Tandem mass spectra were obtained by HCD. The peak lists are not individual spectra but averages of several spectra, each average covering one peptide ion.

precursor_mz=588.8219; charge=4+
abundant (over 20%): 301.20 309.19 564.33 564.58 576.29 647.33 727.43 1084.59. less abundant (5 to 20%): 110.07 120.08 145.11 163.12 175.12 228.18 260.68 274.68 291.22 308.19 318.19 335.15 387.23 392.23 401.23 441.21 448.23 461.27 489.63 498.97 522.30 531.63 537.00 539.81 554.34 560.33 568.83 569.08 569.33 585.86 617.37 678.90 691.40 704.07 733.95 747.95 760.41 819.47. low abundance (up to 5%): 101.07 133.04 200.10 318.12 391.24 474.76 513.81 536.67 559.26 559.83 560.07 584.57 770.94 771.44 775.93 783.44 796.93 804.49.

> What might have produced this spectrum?
[+144.1021]-MK[+144.1021]S[+79.9663]PSPK[+144.1021]PGGLLAQLC[+57.0215]R, probability 95%

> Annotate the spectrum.
175.12 y1 +R
335.15 y2 +C[+57.0215]
448.23 y3 +L
576.29 y4 +Q
647.33 y5 +A
760.41 y6 +L
1084.59 y10
678.90 y11^2+ +K[+144.1021]
727.43 y12^2+ +P
770.94 y13^2+ +S
819.47 y14^2+ +P
274.68 b2^2+ +[+144.1021]-MK[+144.1021]
796.93 b11^2+
531.63 b11^3+
318.12 y2-17
617.37 b3-98
309.19 b3-98^2+
401.23 b5-98^2+
441.21 b5-18^2+
585.86 b7-98^2+
691.40 b10-98^2+
747.95 b11-98^2+
804.49 b12-98^2+
564.33 precursor-98^4+
584.57 precursor-17^4+
200.10 int. AQ
554.34 int. PSPK[+144.1021]
101.07 immonium Q
133.04 immonium C(cam)
145.11 cleaved tag
564.58 precursor-98^4+ isotope
771.44 y13^2+ isotope

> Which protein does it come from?
Centrosome-associated protein 350 (Cep350, E9Q309), residues 933 to 949.